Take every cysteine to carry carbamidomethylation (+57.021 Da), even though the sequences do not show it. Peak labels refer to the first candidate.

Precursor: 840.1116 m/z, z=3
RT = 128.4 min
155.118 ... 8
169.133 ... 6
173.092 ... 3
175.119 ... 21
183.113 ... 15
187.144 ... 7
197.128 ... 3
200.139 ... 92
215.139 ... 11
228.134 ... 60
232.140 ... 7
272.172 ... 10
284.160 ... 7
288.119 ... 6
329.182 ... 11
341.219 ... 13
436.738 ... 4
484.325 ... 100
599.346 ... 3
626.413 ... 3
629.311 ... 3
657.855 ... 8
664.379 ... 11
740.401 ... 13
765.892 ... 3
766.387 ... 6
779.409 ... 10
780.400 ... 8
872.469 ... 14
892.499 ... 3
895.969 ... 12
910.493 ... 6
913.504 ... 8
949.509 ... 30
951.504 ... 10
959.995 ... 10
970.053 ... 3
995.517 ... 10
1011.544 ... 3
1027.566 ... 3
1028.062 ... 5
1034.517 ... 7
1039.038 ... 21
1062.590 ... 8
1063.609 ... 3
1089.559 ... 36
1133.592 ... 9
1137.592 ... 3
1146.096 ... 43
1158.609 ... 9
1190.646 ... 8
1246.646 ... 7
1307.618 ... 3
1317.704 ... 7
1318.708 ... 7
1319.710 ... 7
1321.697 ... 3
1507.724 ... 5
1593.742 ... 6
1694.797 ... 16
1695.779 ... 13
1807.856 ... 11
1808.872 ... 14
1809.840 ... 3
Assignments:
* 175.119 = y1
* 187.144 = int. LT-CO
* 197.128 = int. LT-H2O
* 200.139 = a2
* 215.139 = int. LT
* 228.134 = b2
* 341.219 = b3
* 484.325 = y4
* 599.346 = y5
* 657.855 = y11^2+
* 765.892 = y13^2+
* 766.387 = y13^2+ isotope
* 895.969 = b16^2+
* 959.995 = y16^2+
* 995.517 = y17^2+
* 1039.038 = y18^2+
* 1089.559 = y19^2+
* 1137.592 = y20-NH3^2+
* 1146.096 = y20^2+
* 1158.609 = y10
Putative peptide: NILTSAQLFTDRIETSEDPLVR
P(correct): 99%
PTMs: none; Formula: C109H180N30O38; Calculated monoisotopic mass: 2517.3075 Da; Mass error: +2.2 ppm; Bonds covered: 12 of 21; Protein: histidine kinase (SPO0541, Q5LW02); Location: 255-276; Organism: Ruegeria pomeroyi; Neutral mass: 2517.313 Da
Likely also present: VQTPGGSVANTIAGAGALGLDTAFIGR [z=3] - y2 232.140, b3 329.182, y6 664.379, y7 779.409, y9 949.509, y10 1062.590, y12 1190.646, y14 1318.708

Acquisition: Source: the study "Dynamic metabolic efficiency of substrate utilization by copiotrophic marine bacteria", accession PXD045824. The study's record names Alteromonas macleodii and Ruegeria pomeroyi DSS-3. Recorded for this sample: strain: DSS-3; material: cells; medium: acetate. The digesting enzyme was trypsin. Measured on Orbitrap Fusion.